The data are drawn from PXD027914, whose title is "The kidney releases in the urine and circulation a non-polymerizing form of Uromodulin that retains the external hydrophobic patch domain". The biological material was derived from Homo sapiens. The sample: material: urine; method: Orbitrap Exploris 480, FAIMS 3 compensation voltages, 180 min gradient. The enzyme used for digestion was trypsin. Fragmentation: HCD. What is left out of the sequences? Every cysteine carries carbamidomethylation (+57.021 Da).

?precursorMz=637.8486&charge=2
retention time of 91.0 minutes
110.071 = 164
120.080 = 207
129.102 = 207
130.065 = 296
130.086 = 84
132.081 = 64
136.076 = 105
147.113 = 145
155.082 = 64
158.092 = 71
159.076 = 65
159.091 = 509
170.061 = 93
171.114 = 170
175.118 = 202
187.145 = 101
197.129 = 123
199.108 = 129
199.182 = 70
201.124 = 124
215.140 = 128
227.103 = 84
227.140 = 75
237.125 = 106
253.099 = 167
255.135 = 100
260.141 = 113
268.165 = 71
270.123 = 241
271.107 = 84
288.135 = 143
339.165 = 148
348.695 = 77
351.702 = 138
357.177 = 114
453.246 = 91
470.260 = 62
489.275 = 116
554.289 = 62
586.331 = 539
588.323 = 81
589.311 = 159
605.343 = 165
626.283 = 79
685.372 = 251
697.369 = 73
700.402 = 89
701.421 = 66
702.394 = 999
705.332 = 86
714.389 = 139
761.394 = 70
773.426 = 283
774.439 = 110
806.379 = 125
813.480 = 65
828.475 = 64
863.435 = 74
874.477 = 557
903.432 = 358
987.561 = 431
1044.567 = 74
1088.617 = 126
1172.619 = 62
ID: WTLTAPPGYRL
Chance of being right: 99%
Not ruled out: -
Modified residues: none | Mass error: +0.6 ppm | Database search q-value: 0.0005 | Protein match: Mannan-binding lectin serine protease 2 (MASP2, O00187) | Position in protein: 47-57 | Protein's organism: Homo sapiens | Measured neutral mass: 1273.683 Da | Peptide ends: one end was not made by the enzyme
Peak labels: 136.076 (immonium Y) | 155.082 (internal PG) | 159.091 (immonium W) | 187.145 (internal TL-CO) | 197.129 (internal TL-H2O) | 215.140 (internal TL) | 260.141 (a2) | 270.123 (b2-H2O) | 288.135 (b2) | 351.702 (y6 2+) | 588.323 (y5-NH3) | 605.343 (y5) | 685.372 (y6-NH3) | 702.394 (y6) | 773.426 (y7) | 874.477 (y8) | 987.561 (y9) | 1088.617 (y10)